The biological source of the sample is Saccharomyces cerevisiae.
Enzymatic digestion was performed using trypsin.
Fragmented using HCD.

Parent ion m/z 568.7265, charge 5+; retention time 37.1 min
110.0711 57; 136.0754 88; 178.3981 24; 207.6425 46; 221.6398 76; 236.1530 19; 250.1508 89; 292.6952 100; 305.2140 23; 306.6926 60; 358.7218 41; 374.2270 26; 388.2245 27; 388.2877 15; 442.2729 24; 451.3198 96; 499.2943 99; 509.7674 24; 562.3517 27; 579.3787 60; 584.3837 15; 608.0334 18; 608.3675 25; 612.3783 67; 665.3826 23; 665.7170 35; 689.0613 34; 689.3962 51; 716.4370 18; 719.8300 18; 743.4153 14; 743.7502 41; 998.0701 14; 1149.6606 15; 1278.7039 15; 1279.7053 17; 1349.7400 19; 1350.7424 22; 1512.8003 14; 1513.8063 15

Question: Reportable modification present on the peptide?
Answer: Yes, specifically a TMTpro tag on the N-terminus and a TMTpro tag on K20.

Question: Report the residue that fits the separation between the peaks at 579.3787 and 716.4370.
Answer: For a gap of 137.0583, the match is histidine (H), with residue mass 137.0589.

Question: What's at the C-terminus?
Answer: Lysine (K).

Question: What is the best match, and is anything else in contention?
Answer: [TMTpro]-HGLYAGDIALRPEILAEHQK[TMTpro] (99%)

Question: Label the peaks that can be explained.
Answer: 110.0711 immonium H | 136.0754 immonium Y | 221.6398 b1 2+ | 250.1508 b2 2+ | 305.2140 tag ion | 306.6926 b3 2+ | 358.7218 y3 2+ | 388.2245 b4 2+ | 442.2729 b1 | 451.3198 y1 | 499.2943 b2 | 509.7674 b7 2+ | 562.3517 y2-NH3 | 579.3787 y2 | 584.3837 a3 | 608.0334 y13 3+ | 608.3675 y13 3+ M+1 | 612.3783 b3 | 665.3826 y15 3+ | 665.7170 b16 3+ | 689.0613 y16 3+ | 689.3962 y16 3+ M+1 | 716.4370 y3 | 743.4153 y17 3+ | 998.0701 b16 2+